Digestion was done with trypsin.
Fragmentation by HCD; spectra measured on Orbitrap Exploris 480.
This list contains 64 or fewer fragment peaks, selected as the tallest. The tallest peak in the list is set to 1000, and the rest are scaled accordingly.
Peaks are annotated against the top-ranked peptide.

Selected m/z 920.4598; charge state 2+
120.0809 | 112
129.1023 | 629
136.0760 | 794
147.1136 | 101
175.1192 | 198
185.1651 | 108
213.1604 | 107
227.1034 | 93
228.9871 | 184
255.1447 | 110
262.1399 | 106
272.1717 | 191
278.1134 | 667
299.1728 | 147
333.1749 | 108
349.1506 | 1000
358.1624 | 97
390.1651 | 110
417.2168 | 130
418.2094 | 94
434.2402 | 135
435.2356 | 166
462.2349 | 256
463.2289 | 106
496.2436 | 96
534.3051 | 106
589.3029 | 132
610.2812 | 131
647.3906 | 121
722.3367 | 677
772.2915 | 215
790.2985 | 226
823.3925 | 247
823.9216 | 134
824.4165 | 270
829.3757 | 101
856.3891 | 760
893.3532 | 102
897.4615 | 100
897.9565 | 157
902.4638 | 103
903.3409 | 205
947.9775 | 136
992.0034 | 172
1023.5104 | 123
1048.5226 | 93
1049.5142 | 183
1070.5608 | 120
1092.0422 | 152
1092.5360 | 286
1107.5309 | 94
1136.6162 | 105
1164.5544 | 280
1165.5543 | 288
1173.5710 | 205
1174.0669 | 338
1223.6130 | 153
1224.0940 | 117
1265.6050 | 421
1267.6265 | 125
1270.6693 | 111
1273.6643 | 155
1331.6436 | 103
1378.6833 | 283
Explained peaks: 262.1399 [y_2 +KD]; 333.1749 [y_3 +A]; 496.2436 [y_4 +Y]; 722.3367 [y_6 +PE]; 1107.5309 [y_10]; 1164.5544 [y_11 +G]; 1265.6050 [y_12 +T]; 1378.6833 [y_13 +I]; 278.1134 [b_2 +YN]; 349.1506 [b_3 +A]; 462.2349 [b_4 +L]; 434.2402 [a_4]; 299.1728 [internal-NAL]; 390.1651 [internal-PEY]; 136.0760 [Y immonium]; 1165.5543 [y_11 isotope]
Call: YNALITGGNITPEYAKD
Est. probability: 99%
Modifications: none
Calculated mass: 1838.9050 Da
Explained intensity: 40%
Measured neutral mass: 1838.905 Da
Peptide ends: one end was not made by the enzyme
Order taken from the database: Y1-N2, G8-T11, P12-E13, K16-D17